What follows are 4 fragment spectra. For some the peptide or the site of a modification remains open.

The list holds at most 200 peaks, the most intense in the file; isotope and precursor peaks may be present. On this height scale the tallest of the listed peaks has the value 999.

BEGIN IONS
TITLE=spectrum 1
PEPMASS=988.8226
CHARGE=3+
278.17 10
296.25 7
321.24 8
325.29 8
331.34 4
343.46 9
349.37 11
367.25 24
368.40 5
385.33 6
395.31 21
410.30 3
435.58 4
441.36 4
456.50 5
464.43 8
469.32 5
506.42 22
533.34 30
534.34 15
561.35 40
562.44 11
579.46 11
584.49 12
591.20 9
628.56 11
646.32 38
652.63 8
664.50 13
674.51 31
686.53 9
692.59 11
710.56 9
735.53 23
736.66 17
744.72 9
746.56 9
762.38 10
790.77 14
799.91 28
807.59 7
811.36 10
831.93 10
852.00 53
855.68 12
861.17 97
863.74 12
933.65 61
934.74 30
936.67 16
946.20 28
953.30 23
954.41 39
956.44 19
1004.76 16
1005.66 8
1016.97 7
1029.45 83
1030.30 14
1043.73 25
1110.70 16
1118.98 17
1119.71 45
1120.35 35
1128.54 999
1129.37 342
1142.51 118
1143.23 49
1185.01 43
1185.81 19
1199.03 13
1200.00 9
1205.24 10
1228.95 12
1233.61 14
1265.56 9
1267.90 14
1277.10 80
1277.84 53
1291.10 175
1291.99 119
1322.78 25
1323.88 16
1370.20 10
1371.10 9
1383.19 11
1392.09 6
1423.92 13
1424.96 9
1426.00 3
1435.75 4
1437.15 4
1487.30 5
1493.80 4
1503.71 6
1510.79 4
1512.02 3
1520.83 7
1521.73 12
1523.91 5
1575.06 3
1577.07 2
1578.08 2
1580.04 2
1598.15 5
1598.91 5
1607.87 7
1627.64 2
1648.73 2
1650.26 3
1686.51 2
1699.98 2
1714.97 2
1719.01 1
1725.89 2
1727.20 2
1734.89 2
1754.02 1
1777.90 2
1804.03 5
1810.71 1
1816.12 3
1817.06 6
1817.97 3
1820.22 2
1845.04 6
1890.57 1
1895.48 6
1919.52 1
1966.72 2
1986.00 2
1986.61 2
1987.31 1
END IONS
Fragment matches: y7 735.53 | y9 +PT 933.65 | y17+++ 533.34 | y21++ 1029.45 | y23++ +PT 1128.54 | y24++ +I 1185.01 | y26++ +PS[+27.9949] 1291.10 | y26+++ 861.17 | y29+++ +PSA 946.20 | b4-H2O 367.25 | b4-H2O isotope 368.40 | y9 isotope 934.74
Best match: EPSAPS[+27.9949]IPTPAYQSSPAGGHAPTPPTPAPR (doubtful); alternatively [+27.9949]-EPSAPSIPTPAYQSSPAGGHAPTPPTPAPR (doubtful); alternatively EPS[+27.9949]APSIPTPAYQSSPAGGHAPTPPTPAPR (doubtful)
Same sequence; the site is what is uncertain.

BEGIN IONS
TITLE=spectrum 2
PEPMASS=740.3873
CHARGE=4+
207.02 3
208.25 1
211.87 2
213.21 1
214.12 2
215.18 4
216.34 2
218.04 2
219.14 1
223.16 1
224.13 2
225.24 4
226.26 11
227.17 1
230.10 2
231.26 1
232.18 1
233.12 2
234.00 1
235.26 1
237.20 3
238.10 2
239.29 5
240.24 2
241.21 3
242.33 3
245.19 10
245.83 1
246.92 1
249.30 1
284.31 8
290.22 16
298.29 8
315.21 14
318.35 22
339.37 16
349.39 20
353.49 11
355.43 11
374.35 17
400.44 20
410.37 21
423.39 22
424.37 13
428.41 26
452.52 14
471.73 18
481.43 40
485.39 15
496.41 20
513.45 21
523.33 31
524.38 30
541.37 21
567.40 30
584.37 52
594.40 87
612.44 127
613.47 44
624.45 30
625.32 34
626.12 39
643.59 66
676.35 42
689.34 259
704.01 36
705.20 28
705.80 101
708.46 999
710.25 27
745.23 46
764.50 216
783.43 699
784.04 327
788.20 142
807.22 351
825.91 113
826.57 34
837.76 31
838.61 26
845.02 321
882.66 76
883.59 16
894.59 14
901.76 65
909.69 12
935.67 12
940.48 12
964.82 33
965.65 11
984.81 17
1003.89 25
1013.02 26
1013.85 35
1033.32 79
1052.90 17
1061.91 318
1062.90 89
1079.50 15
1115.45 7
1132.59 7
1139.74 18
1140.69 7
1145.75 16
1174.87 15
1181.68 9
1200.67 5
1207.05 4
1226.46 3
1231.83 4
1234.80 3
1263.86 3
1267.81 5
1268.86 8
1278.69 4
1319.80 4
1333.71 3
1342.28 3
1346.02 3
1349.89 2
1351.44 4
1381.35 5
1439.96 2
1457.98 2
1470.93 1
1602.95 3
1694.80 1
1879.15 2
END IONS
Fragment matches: y18++ 964.82 | y18+++ 643.59 | y19++ +P 1013.02 | y20++ +P 1061.91 | y20+++ 708.46 | y22+++ +PQ 783.43 | y23+++ +A 807.22 | b5 428.41 | b6 +L 541.37 | b7 +A 612.44 | b6-H2O 523.33 | b7-H2O 594.40 | a7 584.37 | b7 isotope 613.47
Best match: GAEGILAPQPPPPQQH[+57.0215]QERPGAAAIGSAR (doubtful); alternatively GAEGILAPQPPPPQQHQE[+57.0215]RPGAAAIGSAR (doubtful)
Same sequence; the site is what is uncertain.

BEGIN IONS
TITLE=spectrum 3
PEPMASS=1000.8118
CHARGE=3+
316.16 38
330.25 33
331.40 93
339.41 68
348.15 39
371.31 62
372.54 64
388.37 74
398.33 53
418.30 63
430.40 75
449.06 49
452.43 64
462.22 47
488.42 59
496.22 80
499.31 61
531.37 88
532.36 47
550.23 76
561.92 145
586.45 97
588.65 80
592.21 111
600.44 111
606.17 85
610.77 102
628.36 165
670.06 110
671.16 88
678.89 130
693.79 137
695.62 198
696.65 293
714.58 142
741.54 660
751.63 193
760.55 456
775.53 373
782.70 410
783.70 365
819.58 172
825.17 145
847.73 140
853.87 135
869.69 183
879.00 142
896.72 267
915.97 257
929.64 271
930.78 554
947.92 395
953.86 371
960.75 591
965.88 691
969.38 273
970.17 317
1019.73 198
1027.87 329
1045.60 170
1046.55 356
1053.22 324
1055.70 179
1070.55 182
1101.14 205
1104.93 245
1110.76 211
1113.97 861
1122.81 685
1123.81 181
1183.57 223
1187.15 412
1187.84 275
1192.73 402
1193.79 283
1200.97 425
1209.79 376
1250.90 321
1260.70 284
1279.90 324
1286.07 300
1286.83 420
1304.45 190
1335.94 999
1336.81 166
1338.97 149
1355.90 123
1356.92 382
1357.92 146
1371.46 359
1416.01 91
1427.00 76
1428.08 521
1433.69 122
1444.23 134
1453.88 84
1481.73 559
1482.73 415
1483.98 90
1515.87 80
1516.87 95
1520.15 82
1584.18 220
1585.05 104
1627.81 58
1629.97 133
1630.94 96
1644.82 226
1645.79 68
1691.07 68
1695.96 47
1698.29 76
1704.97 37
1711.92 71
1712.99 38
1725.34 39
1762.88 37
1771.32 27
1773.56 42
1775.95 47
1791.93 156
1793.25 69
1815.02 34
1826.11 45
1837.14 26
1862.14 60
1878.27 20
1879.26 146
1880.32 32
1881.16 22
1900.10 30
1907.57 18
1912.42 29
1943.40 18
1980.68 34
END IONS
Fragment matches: y3 +AIK 331.40 | y4 +V 430.40 | y8 782.70 | y9 +N 896.72 | y9++ 449.06 | y11 +PE 1122.81 | y11++ 561.92 | y12 +S 1209.79 | y13 +M[+15.9949] 1356.92 | y14++ +Y 760.55 | y19++ 1027.87 | y21++ +GD 1113.97 | y22++ +F 1187.15 | y27+++ 947.92 | b6 628.36 | b7 +F 775.53 | b10 +GDV 1046.55 | b11 +H 1183.57 | b14 +QGI 1481.73 | b14++ 741.54 | b15 +Y 1644.82 | b16 +M[+15.9949] 1791.93 | b19++ +SPE 1053.22 | b23++ 1250.90 | b24++ +A 1286.07 | b26++ +VA 1371.46 | b27++ +I 1428.08 | y14-H2O++ 751.63 | y18-H2O++ 969.38 | b5-H2O 499.31 | b15-NH3 1627.81 | b20-H2O++ 1101.14 | y25++ or b25++ 1335.94 | y11 isotope 1123.81 | y13 isotope 1357.92 | b14 isotope 1482.73 | b15 isotope 1645.79
Best match: C[+57.0215]IGEGQ[-17.0265]FGDVHQGIYM[+15.9949]SPENPALAVAIK (tentative)

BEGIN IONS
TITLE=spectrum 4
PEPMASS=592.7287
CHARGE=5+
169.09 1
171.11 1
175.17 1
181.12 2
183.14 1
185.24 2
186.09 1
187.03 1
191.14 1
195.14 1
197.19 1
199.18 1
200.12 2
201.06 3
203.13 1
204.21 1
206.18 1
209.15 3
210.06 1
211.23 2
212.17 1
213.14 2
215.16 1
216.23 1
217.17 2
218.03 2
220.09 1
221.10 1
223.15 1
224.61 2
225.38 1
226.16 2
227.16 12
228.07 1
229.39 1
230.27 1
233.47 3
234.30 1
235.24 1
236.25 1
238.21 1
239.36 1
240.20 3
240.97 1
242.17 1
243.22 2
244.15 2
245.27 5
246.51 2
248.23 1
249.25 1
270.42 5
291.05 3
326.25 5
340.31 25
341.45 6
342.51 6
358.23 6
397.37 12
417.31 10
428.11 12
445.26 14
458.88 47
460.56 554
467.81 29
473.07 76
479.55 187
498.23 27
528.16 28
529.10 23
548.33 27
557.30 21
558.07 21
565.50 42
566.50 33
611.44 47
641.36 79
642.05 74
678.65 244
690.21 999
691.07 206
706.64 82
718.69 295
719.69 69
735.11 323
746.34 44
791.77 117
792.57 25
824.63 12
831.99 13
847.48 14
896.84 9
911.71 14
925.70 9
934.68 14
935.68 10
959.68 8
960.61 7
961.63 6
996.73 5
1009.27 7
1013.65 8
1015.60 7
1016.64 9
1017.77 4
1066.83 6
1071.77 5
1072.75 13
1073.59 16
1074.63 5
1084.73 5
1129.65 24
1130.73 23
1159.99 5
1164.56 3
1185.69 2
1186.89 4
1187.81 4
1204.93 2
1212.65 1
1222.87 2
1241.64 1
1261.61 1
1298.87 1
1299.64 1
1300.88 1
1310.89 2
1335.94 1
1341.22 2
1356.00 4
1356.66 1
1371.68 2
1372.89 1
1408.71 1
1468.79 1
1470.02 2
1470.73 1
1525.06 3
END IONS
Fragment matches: y8++ 467.81 | y11++ +PIH 641.36 | y12++ +P 690.21 | y13++ +L 746.34 | y13+++ 498.23 | b11 1129.65 | b11++ 565.50 | b13++ +PE 678.65 | b14++ +L 735.11 | b15++ +L 791.77
Best match: GPALAEH[+57.0215]PGELPELLPPIHPGLLHLER (doubtful); alternatively GPALAEHPGE[+57.0215]LPELLPPIHPGLLHLER (doubtful); alternatively GPALAE[+57.0215]HPGELPELLPPIHPGLLHLER (doubtful)
Same sequence; the site is what is uncertain.

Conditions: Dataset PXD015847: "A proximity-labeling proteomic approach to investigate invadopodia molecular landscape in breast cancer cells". The biological material was derived from Homo sapiens. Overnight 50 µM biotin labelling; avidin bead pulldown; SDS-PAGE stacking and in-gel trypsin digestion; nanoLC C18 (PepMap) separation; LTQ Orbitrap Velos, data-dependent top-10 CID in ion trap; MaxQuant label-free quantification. The proteins underwent trypsin digestion. The instrument in this experiment was LTQ Orbitrap Velos. Fragment masses are of low resolution, good to about 0.5 m/z.